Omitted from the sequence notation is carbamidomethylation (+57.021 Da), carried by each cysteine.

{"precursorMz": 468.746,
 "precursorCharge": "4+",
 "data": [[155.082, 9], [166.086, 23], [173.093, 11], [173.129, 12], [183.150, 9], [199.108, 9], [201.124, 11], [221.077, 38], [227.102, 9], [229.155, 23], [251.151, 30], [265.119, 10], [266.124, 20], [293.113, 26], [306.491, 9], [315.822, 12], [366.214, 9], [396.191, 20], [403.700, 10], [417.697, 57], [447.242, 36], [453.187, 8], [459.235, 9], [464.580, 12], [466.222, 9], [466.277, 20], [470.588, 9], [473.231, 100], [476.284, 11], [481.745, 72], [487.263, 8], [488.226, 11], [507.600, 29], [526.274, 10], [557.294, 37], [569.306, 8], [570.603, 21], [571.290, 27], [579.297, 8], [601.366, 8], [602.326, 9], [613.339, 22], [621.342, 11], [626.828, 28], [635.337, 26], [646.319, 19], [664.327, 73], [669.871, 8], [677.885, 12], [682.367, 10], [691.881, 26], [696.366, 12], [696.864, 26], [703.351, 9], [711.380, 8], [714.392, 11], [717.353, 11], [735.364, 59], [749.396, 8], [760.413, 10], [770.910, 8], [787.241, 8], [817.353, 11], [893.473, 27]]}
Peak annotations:
221.077 y2 +SD
664.327 y6
735.364 y7 +A
893.473 b8
447.242 b8++
569.306 b10++ +PF
646.319 y6-H2O
717.353 y7-H2O
199.108 b2-NH3
Candidate sequences:
1) KSKTVYEGPFASRSLSD - 0.90
Chemical formula: C82H130N22O28; Bonds covered: 4 of 16; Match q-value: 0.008; From protein: Inhibitor of nuclear factor kappa-B kinase subunit alpha (Chuk, Q60680); Taxon: Mus musculus; Order not shown by the fragments: K1-G8, P9-F10, S12-L15, S16-D17

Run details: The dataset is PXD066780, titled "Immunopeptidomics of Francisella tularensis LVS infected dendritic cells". MHC-II (I-Ab) complexes were immunoprecipitated with Y-3P antibody, acid-eluted and cleaned by SCX and C18 solid-phase extraction. Bacterial pellets were lysed in SDC and digested with Lys-C/trypsin. Nano-LC C18 reversed phase with positive-mode HCD DDA on a Q Exactive. The analysis was done without digesting the sample with a protease. Spectra were acquired on Q Exactive.